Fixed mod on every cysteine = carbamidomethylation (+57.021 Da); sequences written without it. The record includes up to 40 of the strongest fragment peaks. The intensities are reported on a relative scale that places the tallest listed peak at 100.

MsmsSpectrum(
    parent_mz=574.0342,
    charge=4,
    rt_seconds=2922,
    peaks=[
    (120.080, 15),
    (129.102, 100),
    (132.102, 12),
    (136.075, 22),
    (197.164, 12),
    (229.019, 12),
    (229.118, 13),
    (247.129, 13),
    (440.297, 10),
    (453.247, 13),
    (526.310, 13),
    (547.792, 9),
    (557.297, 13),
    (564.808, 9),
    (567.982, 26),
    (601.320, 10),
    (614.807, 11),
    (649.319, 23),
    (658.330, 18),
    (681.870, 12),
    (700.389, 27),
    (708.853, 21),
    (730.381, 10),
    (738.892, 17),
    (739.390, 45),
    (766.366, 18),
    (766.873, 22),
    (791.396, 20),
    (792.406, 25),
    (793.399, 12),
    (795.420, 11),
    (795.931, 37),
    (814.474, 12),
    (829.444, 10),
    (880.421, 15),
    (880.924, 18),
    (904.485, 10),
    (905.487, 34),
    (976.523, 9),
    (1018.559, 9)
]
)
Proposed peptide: KYEIDLDTSDHAHLEHITR
ID confidence: secure
Competing matches: none in contention
Precursor mass error: -2.5 ppm
Share of listed intensity explained: 33%
Cleavages seen: 10 of 18
Protein match: ATP-dependent 6-phosphofructokinase, muscle type (PFKM, P08237)
Position in protein: 754-772
Organism: Homo sapiens
Residues the ladder does not order: K1-I4, H13-E15, H16-R19
Fragment matches: {"136.075": "imm Y", "453.247": "y7²⁺", "526.310": "y4", "557.297": "y9²⁺", "614.807": "y10²⁺", "649.319": "b5", "658.330": "y11²⁺", "708.853": "y12²⁺", "766.366": "y13²⁺", "766.873": "y13²⁺ iso1", "880.421": "y15²⁺", "880.924": "y15²⁺ iso1", "905.487": "y7", "976.523": "y8"}

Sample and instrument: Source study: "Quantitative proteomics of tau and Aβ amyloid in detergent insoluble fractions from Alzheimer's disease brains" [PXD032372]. Biological source: Homo sapiens. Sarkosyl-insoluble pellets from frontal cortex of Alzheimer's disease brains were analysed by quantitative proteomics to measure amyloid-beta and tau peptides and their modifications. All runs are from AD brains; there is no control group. Sample details: material: frontal cortex; clinical group: Alzheimer's disease. The digest was prepared with Lys-N. Acquired on Orbitrap Eclipse with HCD.